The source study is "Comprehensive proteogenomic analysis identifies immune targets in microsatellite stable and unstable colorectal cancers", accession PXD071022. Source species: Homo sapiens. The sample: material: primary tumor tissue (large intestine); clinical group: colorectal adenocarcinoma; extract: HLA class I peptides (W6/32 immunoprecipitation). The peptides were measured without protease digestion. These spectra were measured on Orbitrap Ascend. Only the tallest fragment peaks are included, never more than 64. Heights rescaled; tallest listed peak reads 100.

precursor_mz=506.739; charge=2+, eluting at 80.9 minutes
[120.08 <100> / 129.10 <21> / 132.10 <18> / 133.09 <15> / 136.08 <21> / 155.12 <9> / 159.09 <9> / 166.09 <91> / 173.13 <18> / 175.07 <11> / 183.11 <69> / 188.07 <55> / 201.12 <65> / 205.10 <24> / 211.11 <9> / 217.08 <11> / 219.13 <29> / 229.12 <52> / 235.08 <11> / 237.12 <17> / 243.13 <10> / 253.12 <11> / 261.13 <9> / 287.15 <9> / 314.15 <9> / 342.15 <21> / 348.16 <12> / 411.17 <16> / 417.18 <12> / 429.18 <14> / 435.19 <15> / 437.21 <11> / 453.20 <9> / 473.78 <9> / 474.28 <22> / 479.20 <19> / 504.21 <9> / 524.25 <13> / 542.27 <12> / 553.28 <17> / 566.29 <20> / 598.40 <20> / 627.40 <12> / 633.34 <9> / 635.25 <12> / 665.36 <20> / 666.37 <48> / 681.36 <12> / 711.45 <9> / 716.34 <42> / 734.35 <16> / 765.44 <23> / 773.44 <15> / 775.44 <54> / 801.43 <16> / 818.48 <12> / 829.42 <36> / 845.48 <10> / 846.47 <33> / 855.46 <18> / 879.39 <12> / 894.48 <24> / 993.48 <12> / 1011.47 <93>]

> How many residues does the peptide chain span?
Residue count: 9.

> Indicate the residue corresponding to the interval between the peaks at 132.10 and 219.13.
For a gap of 87.03, the match is serine (S), with residue mass 87.03.

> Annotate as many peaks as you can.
[(132.10, "y1"), (201.12, "a2"), (211.11, "b2-18"), (219.13, "y2"), (229.12, "b2"), (342.15, "b3-18"), (429.18, "b4-18"), (435.19, "y4-18"), (453.20, "y4"), (542.27, "b5-18")]

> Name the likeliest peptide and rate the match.
EVMSLM(+15.99)SSL [99%]

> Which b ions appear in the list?
b2.